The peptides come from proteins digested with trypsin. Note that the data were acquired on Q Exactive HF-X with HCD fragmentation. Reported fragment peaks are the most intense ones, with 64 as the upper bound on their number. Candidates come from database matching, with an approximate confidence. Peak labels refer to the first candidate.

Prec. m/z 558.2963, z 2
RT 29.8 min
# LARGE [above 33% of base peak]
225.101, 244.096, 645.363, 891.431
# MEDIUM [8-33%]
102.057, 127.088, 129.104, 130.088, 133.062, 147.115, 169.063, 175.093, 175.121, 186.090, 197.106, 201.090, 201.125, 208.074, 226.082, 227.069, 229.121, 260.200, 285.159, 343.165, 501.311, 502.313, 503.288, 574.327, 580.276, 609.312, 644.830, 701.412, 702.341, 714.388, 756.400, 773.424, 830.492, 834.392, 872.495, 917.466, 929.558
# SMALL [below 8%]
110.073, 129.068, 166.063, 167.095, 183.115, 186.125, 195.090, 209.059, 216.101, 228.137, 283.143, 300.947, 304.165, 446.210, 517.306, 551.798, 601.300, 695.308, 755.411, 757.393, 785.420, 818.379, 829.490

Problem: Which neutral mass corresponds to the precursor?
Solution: 1114.578 Da [(m/z − 1.00728) × 2].

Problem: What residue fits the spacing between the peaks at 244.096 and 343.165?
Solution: gap=99.069; residue=valine (V); residue mass=99.068

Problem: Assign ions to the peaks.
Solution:
y1	147.12
y2	260.20
y5	503.29
y6	574.33
y7	645.36
y8	773.42
y9	872.50
b2	244.10
b3	343.17
y1-H2O	129.10
y1-NH3	130.09
y8-H2O	755.41
y8-NH3	756.40
b2-H2O	226.08
b2-NH3	227.07
a2	216.10
int(AGG)	186.09
immonium E	102.06

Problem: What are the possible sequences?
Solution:
  DQVQAAGGEIK (99%)

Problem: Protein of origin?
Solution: Ribosomal silencing factor RsfS (rsfS, A0AB35FXC9, Leuconostoc gelidum), residues 61 to 71 (not unique: other genes encoding it, 1).

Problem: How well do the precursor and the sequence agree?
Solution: The error is +14.5 ppm, given a calculated m/z of 558.2882.

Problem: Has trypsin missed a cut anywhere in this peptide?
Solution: Zero missed sites.